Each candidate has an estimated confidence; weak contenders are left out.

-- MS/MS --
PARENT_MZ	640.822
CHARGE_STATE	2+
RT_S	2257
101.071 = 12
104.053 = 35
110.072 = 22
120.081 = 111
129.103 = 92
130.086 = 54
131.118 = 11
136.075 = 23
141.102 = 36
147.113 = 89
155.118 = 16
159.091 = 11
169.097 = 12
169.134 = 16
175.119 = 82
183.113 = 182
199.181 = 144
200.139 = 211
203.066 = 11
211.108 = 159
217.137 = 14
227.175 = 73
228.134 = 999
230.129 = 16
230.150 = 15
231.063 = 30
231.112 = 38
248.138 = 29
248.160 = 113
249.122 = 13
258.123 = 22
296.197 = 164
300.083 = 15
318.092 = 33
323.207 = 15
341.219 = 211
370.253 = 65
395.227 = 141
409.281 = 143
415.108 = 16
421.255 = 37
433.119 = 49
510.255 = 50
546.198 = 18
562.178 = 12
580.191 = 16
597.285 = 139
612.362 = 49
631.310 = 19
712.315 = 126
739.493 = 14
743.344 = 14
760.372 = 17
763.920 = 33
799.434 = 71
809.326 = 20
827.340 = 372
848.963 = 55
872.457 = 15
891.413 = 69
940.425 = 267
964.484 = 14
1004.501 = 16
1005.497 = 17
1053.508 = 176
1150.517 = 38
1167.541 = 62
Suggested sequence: INLLDDSDFTK
P(correct): 0.99
Alternatives: none
Chemical formula: C56H89N13O21; Monoisotopic mass: 1279.6296 Da; Share of listed intensity explained: 73%; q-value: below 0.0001; Precursor neutral mass: 1279.629 Da
Peak annotations: 228.134 b2, 827.340 y7, 940.425 y8, 341.219 b3, 200.139 a2, 1053.508 y9, 211.108 b2-NH3, 199.181 int LL-CO, 395.227 y3, 597.285 y5, 712.315 y6, 248.160 y2, 120.081 immonium F, 129.103 y1-H2O, 147.113 y1, 227.175 int LL, 1167.541 y10, 130.086 y1-NH3, 510.255 y4, 433.119 int DDSD, 1150.517 y10-NH3, 231.112 int FT-H2O, 318.092 int DDS, 231.063 int DD, 809.326 y7-H2O, 300.083 int DDS-H2O, 230.150 y2-H2O, 323.207 b3-H2O, 249.122 int FT, 203.066 int DS

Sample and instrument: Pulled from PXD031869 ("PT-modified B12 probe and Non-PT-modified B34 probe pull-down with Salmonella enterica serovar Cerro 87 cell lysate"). Sample organism: Salmonella enterica subsp. enterica serovar Cerro. Sample details: strain: Cerro 87; material: cell lysate pull-down; medium: LB; treatment: PT-modified DNA probe B12 pull-down. Protease used: trypsin. The experiment used Q Exactive as its mass spectrometer.